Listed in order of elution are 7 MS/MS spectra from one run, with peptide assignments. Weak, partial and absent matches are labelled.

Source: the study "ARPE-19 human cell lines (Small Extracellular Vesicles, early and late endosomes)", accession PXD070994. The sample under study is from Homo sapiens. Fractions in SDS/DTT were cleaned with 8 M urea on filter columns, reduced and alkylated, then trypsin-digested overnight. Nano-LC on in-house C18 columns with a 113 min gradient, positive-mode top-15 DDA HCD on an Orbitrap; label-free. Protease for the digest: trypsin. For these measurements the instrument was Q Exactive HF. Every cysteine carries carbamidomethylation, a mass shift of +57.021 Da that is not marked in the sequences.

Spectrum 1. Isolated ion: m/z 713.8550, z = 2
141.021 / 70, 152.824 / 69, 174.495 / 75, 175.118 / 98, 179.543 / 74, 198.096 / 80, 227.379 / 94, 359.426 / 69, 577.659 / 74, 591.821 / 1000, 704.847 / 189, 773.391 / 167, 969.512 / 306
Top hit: EDGRPVPSGTQQR [high, 90%]
Formula: C57H95N21O22
Share of listed intensity explained: 74%
Bonds covered: 4 of 12
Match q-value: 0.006
Ion assignments: 591.821 [y11^2]; 969.512 [y9]; 704.847 [p-18^2]; 773.391 [y7]; 175.118 [y1]

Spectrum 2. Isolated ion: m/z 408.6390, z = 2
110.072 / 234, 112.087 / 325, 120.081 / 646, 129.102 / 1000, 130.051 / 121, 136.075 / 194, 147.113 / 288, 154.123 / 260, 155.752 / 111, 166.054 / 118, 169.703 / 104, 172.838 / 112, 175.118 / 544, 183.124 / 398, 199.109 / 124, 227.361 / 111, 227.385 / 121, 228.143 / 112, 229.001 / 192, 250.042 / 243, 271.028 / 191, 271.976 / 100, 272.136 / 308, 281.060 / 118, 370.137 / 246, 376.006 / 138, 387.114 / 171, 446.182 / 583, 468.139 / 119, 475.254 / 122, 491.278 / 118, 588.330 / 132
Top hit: no confident match

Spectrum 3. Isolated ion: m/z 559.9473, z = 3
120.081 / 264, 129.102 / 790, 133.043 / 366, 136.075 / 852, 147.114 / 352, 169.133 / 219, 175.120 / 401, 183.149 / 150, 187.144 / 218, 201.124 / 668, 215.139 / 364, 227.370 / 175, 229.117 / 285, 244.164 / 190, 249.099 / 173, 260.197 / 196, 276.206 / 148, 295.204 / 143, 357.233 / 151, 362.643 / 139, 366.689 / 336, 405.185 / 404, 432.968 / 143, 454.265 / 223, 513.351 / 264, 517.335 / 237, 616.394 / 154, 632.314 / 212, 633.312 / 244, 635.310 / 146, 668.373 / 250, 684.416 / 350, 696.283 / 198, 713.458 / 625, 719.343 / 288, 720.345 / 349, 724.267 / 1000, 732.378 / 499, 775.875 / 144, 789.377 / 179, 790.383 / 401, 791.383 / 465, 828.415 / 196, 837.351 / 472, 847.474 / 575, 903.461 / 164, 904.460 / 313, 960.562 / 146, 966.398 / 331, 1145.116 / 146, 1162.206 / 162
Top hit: none found

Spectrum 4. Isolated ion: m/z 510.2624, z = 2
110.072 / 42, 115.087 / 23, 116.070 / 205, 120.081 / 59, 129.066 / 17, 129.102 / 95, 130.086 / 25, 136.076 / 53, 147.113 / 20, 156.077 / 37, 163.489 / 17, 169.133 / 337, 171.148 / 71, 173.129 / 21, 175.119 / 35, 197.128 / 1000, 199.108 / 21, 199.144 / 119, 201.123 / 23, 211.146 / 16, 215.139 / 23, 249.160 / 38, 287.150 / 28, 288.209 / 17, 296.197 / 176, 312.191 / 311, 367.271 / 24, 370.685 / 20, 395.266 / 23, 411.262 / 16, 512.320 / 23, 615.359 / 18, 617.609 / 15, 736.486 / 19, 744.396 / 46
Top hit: not identified

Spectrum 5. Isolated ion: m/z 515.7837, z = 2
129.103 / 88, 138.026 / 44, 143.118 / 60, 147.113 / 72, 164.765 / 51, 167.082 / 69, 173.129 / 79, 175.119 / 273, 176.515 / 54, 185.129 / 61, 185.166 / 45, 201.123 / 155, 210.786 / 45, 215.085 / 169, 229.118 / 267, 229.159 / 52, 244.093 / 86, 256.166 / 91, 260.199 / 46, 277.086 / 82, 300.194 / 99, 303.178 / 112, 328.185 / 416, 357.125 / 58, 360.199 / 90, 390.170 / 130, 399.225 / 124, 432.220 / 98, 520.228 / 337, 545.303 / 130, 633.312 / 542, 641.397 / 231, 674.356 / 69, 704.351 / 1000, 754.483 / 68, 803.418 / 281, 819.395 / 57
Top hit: M(ox)ELPAVNLK [moderate, 65%]
Ion assignments: 641.397 [y6]; 390.170 [b3]; 129.103 [y1-18]; 277.086 [b2]; 147.113 [y1]; 754.483 [y7]; 260.199 [y2]

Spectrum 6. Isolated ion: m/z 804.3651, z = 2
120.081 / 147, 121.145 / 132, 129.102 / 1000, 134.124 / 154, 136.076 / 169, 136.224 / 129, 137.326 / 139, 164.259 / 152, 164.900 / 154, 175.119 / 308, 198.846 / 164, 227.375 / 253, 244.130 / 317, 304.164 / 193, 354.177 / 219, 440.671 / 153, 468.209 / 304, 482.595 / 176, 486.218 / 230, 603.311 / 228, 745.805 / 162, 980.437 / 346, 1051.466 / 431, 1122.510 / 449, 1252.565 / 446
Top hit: (ac)-ADKEAAFDDAVEER [high, 90%]
Formula: C67H102N18O28
Share of listed intensity explained: 45%
Bonds covered: 6 of 13
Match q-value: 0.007
Ion assignments: 1122.510 [y10]; 1051.466 [y9]; 980.437 [y8]; 244.130 [internal DK]; 175.119 [y1]; 468.209 [b4-18]; 486.218 [b4]; 603.311 [y5]; 304.164 [y2]; 120.081 [imm F]

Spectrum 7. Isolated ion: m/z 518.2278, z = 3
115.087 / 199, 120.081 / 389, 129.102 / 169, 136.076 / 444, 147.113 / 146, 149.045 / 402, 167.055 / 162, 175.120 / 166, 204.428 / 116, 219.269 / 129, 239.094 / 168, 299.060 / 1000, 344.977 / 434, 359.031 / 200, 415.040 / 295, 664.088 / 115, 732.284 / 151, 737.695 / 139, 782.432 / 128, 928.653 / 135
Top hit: no peptide assigned